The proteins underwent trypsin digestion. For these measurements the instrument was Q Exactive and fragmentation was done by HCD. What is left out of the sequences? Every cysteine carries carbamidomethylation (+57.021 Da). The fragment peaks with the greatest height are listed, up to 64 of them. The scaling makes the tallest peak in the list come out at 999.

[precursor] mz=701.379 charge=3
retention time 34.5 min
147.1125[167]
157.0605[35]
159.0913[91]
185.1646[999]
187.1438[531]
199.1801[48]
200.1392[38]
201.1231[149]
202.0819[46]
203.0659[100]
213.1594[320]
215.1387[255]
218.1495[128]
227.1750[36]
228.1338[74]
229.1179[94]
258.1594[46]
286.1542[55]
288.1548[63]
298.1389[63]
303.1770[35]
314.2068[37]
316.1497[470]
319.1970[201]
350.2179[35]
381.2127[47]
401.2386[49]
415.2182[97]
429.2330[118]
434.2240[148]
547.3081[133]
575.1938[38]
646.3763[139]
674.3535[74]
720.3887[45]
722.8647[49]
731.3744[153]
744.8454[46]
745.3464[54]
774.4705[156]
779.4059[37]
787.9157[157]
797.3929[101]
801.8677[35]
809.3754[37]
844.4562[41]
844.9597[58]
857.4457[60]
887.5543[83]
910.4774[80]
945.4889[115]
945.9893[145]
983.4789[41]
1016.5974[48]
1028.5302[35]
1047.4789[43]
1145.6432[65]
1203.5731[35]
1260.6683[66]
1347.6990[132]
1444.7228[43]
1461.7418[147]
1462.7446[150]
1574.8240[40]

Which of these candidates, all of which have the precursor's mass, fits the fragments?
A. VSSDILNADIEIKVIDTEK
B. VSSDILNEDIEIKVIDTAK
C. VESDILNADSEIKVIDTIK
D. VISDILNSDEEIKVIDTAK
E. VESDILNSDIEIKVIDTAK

D fits best. b and y ions matched to peaks: 2 for A, 9 for B, 3 for C, 21 for D and 11 for E.

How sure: secure, 99%
Explained peaks: 147.1125 = y1; 185.1646 = a2; 199.1801 = int IL-CO; 200.1392 = y2-H2O; 201.1231 = y2-NH3; 202.0819 = int NS; 203.0659 = int SD; 213.1594 = b2; 218.1495 = y2; 227.1750 = int IL; 228.1338 = int LN; 229.1179 = int DI; 298.1389 = int ISD-H2O; 316.1497 = int ISD; 319.1970 = y3; 415.2182 = b4; 429.2330 = int ISDI; 434.2240 = y4; 547.3081 = y5; 646.3763 = y6; 674.3535 = y12++; 722.8647 = y13-NH3++; 731.3744 = y13++; 774.4705 = y7; 779.4059 = y14-NH3++; 787.9157 = y14++; 844.4562 = y15++; 844.9597 = y15++ iso1; 887.5543 = y8; 945.4889 = y17++; 945.9893 = y17++ iso1; 1016.5974 = y9; 1145.6432 = y10; 1260.6683 = y11; 1347.6990 = y12; 1444.7228 = y13-NH3; 1461.7418 = y13; 1462.7446 = y13 iso1; 1574.8240 = y14